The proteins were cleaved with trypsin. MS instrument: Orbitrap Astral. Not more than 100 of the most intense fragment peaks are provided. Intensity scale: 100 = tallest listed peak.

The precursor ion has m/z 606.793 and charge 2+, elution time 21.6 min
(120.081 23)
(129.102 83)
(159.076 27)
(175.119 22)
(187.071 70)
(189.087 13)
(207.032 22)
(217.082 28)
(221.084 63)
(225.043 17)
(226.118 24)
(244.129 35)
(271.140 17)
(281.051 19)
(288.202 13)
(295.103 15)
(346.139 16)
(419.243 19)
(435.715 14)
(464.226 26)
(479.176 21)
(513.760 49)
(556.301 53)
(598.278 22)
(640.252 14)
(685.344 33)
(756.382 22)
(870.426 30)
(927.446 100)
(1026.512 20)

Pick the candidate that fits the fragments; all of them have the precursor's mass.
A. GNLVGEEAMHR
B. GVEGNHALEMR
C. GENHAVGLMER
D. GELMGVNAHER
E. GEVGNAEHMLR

Selected: E, GEVGNAEHMLR.

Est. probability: 0.99
Peaks accounted for:
ion	m/z
y1 +R	175.119
y2 +L	288.202
y3 +M	419.243
y4 +H	556.301
y5 +E	685.344
y6 +A	756.382
y7 +N	870.426
y7++	435.715
y8 +G	927.446
y8++	464.226
y9 +V	1026.512
y9++	513.760
b2 +GE	187.071
b7-NH3	640.252
a2	159.076
prec-NH3++	598.278
int VGN	271.140